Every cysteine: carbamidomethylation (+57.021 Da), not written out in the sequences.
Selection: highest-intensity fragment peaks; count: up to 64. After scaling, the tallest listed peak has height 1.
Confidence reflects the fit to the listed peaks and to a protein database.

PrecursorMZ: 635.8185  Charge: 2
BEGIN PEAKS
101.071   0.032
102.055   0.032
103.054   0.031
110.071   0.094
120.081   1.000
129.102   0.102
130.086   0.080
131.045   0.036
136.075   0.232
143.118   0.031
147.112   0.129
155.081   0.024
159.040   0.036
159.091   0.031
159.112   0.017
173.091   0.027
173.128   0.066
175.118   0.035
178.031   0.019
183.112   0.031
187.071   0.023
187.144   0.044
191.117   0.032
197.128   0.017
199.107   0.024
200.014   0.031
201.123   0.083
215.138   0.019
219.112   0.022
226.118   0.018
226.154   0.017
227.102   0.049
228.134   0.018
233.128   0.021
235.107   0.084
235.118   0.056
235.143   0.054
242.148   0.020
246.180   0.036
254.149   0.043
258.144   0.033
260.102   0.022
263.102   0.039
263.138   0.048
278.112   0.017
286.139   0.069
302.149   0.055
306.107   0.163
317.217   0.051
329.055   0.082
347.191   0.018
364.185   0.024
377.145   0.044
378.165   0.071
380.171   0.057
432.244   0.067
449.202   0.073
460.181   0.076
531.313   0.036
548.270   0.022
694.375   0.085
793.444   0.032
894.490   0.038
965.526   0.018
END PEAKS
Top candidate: [Carbamyl]-DFATVYVDAVK (confidence 85%); else none of these (confidence 15%)
Mods: carbamylation on the N-terminus
Formula: C58H87N13O19
Calculated monoisotopic mass: 1269.6241 Da
Matched intensity: 72%
From protein: Apolipoprotein A-I (Apoa1, P04639)
Taxon: Rattus norvegicus
Assignments: y1 at 147.11 | y2 at 246.18 | y3 at 317.22 | y4 at 432.24 | y5 at 531.31 | y6 at 694.38 | y7 at 793.44 | y8 at 894.49 | y9 at 965.53 | b1 at 159.04 | b2 at 306.11 | b3 at 377.15 | y1-H2O at 129.10 | y1-NH3 at 130.09 | b4-H2O at 460.18 | a1 at 131.05 | a2 at 278.11 | int(AT-H2O) at 155.08 | int(AT) at 173.09 | int(TV-CO) at 173.13 | int(TV-H2O) at 183.11 | int(DA) at 187.07 | int(FA-CO) at 191.12 | int(TV) at 201.12 | int(FA) at 219.11 | int(VY-CO) at 235.14 | int(VY) at 263.14 | int(VDA) at 286.14 | int(TVY) at 364.19 | int(YVD) at 378.17 | int(YVDA) at 449.20 | F immonium at 120.08 | Y immonium at 136.08

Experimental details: Derived from Rattus norvegicus. Sample conditions: method: nanoLC-MS/MS, data-dependent acquisition, label-free. Protease: trypsin.